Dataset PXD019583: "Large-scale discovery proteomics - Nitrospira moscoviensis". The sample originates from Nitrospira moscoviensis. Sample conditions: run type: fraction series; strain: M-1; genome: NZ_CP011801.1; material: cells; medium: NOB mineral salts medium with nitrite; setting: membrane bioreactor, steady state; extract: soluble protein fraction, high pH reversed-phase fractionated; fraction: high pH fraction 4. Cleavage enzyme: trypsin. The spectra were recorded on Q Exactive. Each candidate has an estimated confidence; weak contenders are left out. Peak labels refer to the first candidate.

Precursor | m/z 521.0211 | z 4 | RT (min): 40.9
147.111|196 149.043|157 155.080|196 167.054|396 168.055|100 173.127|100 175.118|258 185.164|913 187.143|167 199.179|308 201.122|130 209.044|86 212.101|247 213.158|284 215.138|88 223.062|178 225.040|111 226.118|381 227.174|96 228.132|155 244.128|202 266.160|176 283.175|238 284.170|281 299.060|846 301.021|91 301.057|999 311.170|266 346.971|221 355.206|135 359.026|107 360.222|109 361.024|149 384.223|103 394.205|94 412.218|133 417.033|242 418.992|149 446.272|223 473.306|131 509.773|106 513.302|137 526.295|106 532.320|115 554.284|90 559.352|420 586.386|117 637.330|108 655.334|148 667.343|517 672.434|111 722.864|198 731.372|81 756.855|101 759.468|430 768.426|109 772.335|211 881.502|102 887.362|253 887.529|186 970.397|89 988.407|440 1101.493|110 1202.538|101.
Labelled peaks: 147.111 = y1 +K, 284.170 = y2 +H, 355.206 = y3 +A, 772.335 = y6 +C(cam)EQ, 887.362 = y7 +D, 988.407 = y8 +T, 1101.493 = y9 +I, 1202.538 = y10 +T, 756.855 = y14²⁺, 213.158 = b2 +VL, 266.160 = y2-H2O, 970.397 = y8-H2O, 185.164 = a2, 212.101 = PGG internal, 283.175 = KPG internal, 311.170 = PGGV internal, 412.218 = PGGVT internal
Ranked matches:
  VLIDKPGGVTITDC(cam)EQAHK: 99%
PTMs: carbamidomethylation on C14; Calculated mass: 2080.0623 Da; Mass error: -3.4 ppm; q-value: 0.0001; Protein's organism: Nitrospira moscoviensis; Observed mass: 2080.055 Da